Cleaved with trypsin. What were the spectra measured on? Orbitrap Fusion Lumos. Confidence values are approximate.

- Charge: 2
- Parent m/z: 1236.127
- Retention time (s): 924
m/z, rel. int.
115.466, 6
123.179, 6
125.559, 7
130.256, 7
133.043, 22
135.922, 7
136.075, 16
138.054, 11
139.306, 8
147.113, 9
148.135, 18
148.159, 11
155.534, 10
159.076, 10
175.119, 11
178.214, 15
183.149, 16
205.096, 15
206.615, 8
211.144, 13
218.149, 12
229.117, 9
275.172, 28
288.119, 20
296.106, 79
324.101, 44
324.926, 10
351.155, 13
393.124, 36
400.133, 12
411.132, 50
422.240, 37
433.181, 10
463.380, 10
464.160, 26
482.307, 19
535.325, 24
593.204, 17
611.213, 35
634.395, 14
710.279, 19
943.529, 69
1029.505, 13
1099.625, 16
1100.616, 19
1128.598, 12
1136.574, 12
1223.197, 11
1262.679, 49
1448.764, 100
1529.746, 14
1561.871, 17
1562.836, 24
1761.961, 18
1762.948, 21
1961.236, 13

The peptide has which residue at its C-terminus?
Lysine [K].

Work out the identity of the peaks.
* 147.11 = y1
* 218.15 = y2
* 275.17 = y3
* 422.24 = y4
* 535.33 = y5
* 634.40 = y6
* 943.53 = y9
* 1099.63 = y10
* 1262.68 = y11
* 1448.76 = y12
* 1561.87 = y13
* 1761.96 = y15
* 324.10 = b2
* 411.13 = b3
* 611.21 = b5
* 710.28 = b6
* 393.12 = b3-H2O
* 464.16 = b4-H2O
* 593.20 = b5-H2O
* 133.04 = a1
* 296.11 = a2
* 159.08 = int(SA)
* 205.10 = int(FG)
* 229.12 = int(EV)
* 288.12 = int(SAE)
* 136.08 = imm(Y)

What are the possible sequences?
C[Carbamidomethyl]YSAEVVTLWYRPPDVLFGAK (firm, 99%)

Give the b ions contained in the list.
b2, b3, b5 and b6.